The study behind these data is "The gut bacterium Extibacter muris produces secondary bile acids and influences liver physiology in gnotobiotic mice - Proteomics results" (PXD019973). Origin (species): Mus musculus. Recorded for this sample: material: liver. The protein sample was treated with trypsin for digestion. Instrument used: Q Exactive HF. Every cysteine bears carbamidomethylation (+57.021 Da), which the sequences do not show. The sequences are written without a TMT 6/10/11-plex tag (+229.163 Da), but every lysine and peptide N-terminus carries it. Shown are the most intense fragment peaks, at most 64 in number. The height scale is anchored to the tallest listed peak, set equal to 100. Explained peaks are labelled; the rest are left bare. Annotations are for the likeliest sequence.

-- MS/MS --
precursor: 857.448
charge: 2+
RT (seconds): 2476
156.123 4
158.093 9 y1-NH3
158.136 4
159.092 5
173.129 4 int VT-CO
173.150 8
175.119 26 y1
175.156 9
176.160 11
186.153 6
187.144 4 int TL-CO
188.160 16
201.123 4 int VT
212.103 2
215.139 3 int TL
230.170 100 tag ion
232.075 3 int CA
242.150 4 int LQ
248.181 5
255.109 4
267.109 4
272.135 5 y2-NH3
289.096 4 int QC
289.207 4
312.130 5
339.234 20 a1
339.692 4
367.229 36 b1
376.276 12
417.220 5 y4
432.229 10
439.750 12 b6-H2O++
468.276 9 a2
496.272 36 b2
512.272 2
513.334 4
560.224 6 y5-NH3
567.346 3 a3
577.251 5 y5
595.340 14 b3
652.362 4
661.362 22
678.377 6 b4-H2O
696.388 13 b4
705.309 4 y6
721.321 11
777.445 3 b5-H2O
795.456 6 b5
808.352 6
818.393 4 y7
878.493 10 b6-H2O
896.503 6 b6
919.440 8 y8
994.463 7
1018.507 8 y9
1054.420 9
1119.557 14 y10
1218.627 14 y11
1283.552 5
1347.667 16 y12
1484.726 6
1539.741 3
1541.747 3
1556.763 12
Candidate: HEVTVTLQCAGNR
Estimated confidence: 0.99
Modified residues: only the fixed ones | Chemical formula: C68[13C]4H121N22[15N]O23S | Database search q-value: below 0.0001 | Neutral mass: 1712.881 Da